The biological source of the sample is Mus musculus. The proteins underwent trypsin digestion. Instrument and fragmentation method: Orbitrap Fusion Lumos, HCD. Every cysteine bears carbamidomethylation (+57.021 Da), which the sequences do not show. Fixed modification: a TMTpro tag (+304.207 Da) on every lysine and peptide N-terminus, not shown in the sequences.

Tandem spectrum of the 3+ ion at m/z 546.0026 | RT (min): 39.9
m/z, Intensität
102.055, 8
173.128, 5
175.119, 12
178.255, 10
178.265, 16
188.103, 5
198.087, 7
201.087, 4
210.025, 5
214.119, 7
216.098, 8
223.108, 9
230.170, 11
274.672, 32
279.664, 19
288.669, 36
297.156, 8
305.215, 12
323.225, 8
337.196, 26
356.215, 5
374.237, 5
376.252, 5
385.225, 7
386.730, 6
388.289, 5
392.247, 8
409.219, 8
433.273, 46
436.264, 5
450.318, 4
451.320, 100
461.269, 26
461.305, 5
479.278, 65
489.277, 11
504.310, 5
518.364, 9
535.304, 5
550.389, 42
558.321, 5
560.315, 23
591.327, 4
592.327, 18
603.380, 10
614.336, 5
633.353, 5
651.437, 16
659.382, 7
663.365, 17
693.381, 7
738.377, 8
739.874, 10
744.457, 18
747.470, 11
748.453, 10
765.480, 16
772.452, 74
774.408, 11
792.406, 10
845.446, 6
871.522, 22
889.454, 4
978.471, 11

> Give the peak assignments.
| m/z | ion |
|---|---|
| 188.103 | internal NT-CO |
| 198.087 | internal NT-H2O |
| 214.119 | internal VN |
| 216.098 | internal NT |
| 305.215 | tag ion |
| 374.237 | y4-H2O^2 |
| 392.247 | b1 |
| 451.320 | y1 |
| 461.269 | b2-H2O |
| 479.278 | b2 |
| 550.389 | y2 |
| 558.321 | b3-H2O |
| 651.437 | y3 |
| 744.457 | a5 |
| 747.470 | y4-H2O |
| 748.453 | y4-NH3 |
| 765.480 | y4 |
| 772.452 | b5 |
| 871.522 | b6 |

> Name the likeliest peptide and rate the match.
SSPPVVNTVK
How sure: near certain

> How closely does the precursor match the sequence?
The calculated m/z is 546.0024, so the error is +0.4 ppm.

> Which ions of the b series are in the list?
b1, b2, b5 and b6.